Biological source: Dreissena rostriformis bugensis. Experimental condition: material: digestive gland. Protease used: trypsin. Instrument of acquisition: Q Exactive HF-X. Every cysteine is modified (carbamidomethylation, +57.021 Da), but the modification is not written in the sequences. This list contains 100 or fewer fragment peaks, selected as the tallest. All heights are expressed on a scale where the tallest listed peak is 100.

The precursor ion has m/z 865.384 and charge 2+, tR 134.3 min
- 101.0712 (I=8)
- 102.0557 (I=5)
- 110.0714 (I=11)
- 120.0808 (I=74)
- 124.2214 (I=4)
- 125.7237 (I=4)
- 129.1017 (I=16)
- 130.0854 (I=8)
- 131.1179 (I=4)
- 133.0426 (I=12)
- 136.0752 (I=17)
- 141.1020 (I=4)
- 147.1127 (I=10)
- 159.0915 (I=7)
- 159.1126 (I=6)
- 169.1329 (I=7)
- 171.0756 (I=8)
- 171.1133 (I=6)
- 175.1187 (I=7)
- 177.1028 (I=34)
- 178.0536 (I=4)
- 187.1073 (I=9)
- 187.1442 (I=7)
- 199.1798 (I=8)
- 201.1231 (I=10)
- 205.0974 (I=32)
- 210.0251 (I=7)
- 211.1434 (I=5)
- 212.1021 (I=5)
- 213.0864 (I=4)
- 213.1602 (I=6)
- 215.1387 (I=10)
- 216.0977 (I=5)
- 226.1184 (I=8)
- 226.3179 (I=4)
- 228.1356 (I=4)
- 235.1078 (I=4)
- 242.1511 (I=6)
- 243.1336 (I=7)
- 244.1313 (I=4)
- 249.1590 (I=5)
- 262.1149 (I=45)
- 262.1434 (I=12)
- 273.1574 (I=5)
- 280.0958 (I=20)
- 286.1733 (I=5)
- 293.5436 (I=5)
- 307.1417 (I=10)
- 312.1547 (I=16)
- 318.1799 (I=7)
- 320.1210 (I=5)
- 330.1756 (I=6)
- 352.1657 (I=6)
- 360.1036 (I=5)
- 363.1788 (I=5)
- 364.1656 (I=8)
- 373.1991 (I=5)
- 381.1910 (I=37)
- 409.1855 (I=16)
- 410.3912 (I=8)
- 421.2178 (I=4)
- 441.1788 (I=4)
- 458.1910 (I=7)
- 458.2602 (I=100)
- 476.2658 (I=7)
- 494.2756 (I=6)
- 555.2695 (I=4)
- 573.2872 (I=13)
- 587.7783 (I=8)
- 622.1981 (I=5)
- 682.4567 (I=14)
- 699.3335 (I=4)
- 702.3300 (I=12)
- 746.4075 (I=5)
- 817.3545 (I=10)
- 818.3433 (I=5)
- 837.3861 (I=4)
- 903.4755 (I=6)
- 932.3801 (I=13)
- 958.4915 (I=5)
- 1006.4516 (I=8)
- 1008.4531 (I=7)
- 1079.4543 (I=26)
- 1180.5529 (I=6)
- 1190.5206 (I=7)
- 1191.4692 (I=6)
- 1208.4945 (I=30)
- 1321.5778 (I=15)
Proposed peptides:
- GFGFIEFDDEDPVDK 0.99
Modified residues: none | Molecular formula: C79H108N16O28 | Calculated monoisotopic mass: 1728.7519 Da | Matched intensity: 59% | Cleavages seen: 12 of 14 | Source protein: RRM domain-containing protein (DPMN_128758, A0A9D4H026) | Position in protein: 164-178 | Measured neutral mass: 1728.753 Da
Marked peaks:
y4	458.2602
immonium F	120.0808
b3	262.1149
a4	381.1910
a2	177.1028
b2	205.0974
y10	1208.4945
y9	1079.4543
int(DPV)	312.1547
y1-18	129.1017
b4	409.1855
y11	1321.5778
y5	573.2872
y8	932.3801
y2	262.1434
y6	702.3300
int(IE-28)	215.1387
y1	147.1127
y7	817.3545
y1-17	130.0854
int(GFI)	318.1799
int(IE)	243.1336
y10-17	1191.4692
int(FGF)	352.1657
int(DDE)	360.1036
immonium E	102.0557
y5-18	555.2695
int(DP)	213.0864
y2-18	244.1313